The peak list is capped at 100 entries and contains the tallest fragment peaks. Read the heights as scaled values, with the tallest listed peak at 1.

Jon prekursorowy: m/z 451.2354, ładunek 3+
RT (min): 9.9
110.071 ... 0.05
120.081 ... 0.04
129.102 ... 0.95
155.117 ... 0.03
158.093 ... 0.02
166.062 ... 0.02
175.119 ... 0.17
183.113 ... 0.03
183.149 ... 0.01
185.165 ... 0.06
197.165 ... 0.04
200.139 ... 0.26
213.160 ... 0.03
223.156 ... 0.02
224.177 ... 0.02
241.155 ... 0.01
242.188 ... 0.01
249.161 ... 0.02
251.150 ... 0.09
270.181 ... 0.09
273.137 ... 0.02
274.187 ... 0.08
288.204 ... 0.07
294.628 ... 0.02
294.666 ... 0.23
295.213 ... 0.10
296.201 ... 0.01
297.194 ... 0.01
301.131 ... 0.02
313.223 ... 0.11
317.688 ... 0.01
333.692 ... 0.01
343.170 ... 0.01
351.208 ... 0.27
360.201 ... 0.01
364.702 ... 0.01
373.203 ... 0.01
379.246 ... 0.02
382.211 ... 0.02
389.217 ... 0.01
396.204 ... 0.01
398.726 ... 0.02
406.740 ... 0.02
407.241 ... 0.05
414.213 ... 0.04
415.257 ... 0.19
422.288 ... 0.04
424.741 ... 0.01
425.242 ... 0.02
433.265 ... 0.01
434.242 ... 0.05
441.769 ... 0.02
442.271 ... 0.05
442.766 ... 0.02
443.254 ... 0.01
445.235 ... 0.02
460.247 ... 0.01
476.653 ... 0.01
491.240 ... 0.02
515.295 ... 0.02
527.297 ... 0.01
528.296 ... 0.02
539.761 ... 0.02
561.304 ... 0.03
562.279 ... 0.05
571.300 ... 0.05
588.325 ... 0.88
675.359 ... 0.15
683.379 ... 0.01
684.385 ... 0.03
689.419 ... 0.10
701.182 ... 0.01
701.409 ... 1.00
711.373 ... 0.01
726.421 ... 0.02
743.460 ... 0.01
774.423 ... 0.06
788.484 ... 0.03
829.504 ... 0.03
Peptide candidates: {"TRKEFETADVR": "90%"}
Modifications: none; Formula: C57H94N18O20; Theoretical neutral mass: 1350.6892 Da; Intensity explained: 7%; Order taken from the database: T1-E4, F5-E6
Fragment annotation:
  120.081 Imm-F
  158.093 y1-17
  175.119 y1
  274.187 y2
  389.217 y3
  396.204 b6^2
  445.235 p-18^3
  460.247 y4
  515.295 b4
  539.761 b9^2
  561.304 y5
Apparently also in the isolation window: KVLAMANR [z=2] - y3 360.201, y4 491.240, y5 562.279, y6 675.359

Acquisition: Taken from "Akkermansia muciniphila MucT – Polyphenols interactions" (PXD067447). Sample source (organism): Akkermansia muciniphila ATCC BAA-835. Conditions of this sample: strain: MucT (ATCC BAA-835); material: cells; medium: basal medium; treatment: vehicle control; time: 21 h. Digestion: trypsin. How were the spectra acquired? On Orbitrap Exploris 480, using HCD.